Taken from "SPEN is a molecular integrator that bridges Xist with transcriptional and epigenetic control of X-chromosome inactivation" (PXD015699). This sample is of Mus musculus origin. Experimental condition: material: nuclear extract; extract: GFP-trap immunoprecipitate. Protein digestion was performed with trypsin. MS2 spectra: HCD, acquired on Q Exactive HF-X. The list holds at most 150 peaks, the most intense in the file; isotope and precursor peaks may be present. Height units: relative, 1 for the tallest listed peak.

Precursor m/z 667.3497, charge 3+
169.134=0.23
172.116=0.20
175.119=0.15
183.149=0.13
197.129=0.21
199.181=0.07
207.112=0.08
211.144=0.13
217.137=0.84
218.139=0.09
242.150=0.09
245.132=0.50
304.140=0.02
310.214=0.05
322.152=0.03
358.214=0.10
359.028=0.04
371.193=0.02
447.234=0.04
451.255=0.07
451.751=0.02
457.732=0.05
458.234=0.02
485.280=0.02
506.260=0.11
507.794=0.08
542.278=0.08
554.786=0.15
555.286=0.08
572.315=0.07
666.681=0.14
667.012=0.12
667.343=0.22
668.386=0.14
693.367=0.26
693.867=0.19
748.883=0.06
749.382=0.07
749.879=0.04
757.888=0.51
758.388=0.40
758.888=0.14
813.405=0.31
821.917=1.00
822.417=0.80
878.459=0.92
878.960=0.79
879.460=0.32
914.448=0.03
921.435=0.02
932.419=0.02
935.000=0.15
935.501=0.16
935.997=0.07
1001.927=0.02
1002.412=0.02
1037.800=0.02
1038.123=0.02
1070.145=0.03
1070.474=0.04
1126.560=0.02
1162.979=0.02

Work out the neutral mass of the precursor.
The expression (m/z − 1.00728) × 3 evaluates to 1999.027 Da.

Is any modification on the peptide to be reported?
The answer is no.

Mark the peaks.
m/z 175.119: y1
m/z 447.234: y4
m/z 451.255: y8²⁺
m/z 507.794: y9²⁺
m/z 572.315: y10²⁺
m/z 693.367: y12²⁺
m/z 757.888: y13²⁺
m/z 821.917: y14²⁺
m/z 878.459: y15²⁺
m/z 935.000: y16²⁺
m/z 245.132: b2
m/z 358.214: b3
m/z 748.883: y13-H2O²⁺
m/z 749.382: y13-NH3²⁺
m/z 813.405: y14-NH3²⁺
m/z 217.137: a2
m/z 242.150: internal IQ
m/z 371.193: internal IQE
m/z 485.280: internal RQLS
m/z 218.139: a2 isotope
m/z 693.867: y12²⁺ isotope
m/z 749.879: y13-NH3²⁺ isotope
m/z 758.388: y13²⁺ isotope
m/z 758.888: y13²⁺ 2nd isotope
m/z 822.417: y14²⁺ isotope
m/z 878.960: y15²⁺ isotope
m/z 879.460: y15²⁺ 2nd isotope
m/z 935.501: y16²⁺ isotope
m/z 935.997: y16²⁺ 2nd isotope

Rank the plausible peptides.
1) MLIQENQELGRQLSQGR 0.99

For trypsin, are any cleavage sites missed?
The sequence shows 1: after R11.

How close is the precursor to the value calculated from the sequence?
Computed m/z 667.3496, giving +0.2 ppm error.

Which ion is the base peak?
That peak, m/z 821.917, is y14²⁺: the last 14 residues (QENQELGRQLSQGR), charge 2+.